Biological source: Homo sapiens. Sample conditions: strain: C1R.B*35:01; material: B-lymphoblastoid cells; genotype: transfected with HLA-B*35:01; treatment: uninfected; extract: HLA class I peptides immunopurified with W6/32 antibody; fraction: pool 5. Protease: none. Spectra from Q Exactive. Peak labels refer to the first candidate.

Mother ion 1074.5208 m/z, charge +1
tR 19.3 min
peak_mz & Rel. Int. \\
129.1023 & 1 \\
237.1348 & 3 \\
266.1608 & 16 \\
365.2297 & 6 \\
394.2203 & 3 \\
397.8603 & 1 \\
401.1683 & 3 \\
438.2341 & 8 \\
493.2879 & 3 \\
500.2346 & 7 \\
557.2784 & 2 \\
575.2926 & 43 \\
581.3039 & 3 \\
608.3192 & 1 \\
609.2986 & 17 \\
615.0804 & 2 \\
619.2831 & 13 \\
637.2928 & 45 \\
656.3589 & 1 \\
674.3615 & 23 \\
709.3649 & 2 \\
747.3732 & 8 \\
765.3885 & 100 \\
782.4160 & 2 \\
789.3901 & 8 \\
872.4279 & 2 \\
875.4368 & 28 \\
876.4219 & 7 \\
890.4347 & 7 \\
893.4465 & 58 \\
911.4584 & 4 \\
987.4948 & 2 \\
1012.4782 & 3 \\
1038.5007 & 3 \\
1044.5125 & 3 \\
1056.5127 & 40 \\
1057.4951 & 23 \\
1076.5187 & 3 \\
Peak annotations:
438.2341: y3
575.2926: y4
674.3615: y5
789.3901: y6
890.4347: y7
987.4948: y8
401.1683: b4
500.2346: b5
637.2928: b6
765.3885: b7
893.4465: b8
557.2784: y4-H2O
872.4279: y7-H2O
619.2831: b6-H2O
747.3732: b7-H2O
875.4368: b8-H2O
876.4219: b8-NH3
609.2986: a6
1056.5127: prec-H2O
1057.4951: prec-NH3
237.1348: VH internal
266.1608: HK internal
365.2297: VHK internal
394.2203: HKQ internal
493.2879: VHKQ internal
Best match: SPTDVHKQY, probability 0.99
Molecular formula: C47H71N13O16
Calculated monoisotopic mass: 1073.5142 Da
Precursor error: -0.6 ppm
Explained intensity: 94%
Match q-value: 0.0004
Precursor neutral mass: 1073.514 Da